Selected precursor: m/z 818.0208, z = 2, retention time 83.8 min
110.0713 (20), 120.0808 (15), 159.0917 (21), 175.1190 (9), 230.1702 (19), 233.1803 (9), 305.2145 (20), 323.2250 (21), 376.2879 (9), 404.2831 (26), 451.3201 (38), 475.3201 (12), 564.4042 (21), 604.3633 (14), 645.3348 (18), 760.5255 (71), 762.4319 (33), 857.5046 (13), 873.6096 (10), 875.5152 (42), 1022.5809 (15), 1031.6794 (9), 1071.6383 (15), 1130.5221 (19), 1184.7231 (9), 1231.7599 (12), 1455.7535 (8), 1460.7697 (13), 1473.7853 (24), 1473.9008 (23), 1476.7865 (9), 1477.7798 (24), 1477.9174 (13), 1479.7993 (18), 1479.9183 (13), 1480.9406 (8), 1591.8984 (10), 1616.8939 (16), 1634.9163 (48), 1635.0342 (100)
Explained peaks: {"prec": 1635.0342, "y4": 760.5255, "b6": 875.5152, "y1": 451.3201, "b5": 762.4319, "b1": 404.2831, "y2": 564.4042, "intact tag": 305.2145, "b8": 1071.6383, "b3": 604.3633, "b6-H2O": 857.5046, "b2": 475.3201, "y9": 1231.7599, "y5": 873.6096, "a1": 376.2879, "y7": 1031.6794, "b9": 1184.7231}
Possible sequences:
1. [TMTpro]-VAEGTLPVLK[TMTpro] [firm]
Formula: C63[13C]14H133N13[15N]4O20
Theoretical neutral mass: 1634.0264 Da
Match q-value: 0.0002
Residues the ladder does not order: G4-T5, P7-V8

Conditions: Species sampled: Rattus norvegicus. The sample: material: hippocampus; time: young adult (8 weeks old at start); tmt mix: ethanol gavage and water gavage rats; fraction: 9. Digest: trypsin. Data were collected on Q Exactive HF.